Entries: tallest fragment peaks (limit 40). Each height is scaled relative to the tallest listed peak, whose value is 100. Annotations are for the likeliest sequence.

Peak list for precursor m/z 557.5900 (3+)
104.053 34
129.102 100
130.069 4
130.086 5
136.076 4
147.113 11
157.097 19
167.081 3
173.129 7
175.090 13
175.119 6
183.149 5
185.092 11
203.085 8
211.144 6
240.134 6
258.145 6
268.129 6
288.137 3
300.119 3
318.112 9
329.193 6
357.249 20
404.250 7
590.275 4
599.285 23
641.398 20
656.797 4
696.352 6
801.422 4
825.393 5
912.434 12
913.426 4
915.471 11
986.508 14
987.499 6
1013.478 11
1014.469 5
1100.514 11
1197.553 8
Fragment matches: y1+ +K = 147.11, y3+ +KE = 404.25, y5+ +YE = 696.35, y6+ +E = 825.39, y7+ +S = 912.43, y8+ +T = 1013.48, y9+ +S = 1100.51, y10+ +P = 1197.55, y10++ = 599.29, y11++ +D = 656.80, b2+ +GV = 157.10, b3+ +M = 288.14, y1-NH3+ = 130.09, y2-H2O+ = 258.15, y2-NH3++ = 130.07, y10-H2O++ = 590.28, a2+ = 129.10, int PS-H2O = 167.08, int MA-CO = 175.09, int PS = 185.09, int MA = 203.09, int DPS = 300.12, int MAD = 318.11, immonium M = 104.05, immonium Y = 136.08
Interpretation: GVMADPSTSEYEKEK
Estimated probability: 0.99
Calculated mass: 1669.7505 Da
Precursor error: -1.4 ppm
Bonds covered: 11 of 14
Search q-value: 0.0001

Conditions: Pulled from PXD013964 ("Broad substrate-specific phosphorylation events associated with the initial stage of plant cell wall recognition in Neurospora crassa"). The analysed material came from Neurospora crassa. Conditions of this sample: strain: FGSC 2489; genotype: wild type; medium: Vogel's salts, pre-grown on 2% sucrose; treatment: glucomannodextrins; dose: 2 mM; time: 2 minute. enzyme=trypsin. These spectra were measured on Q Exactive.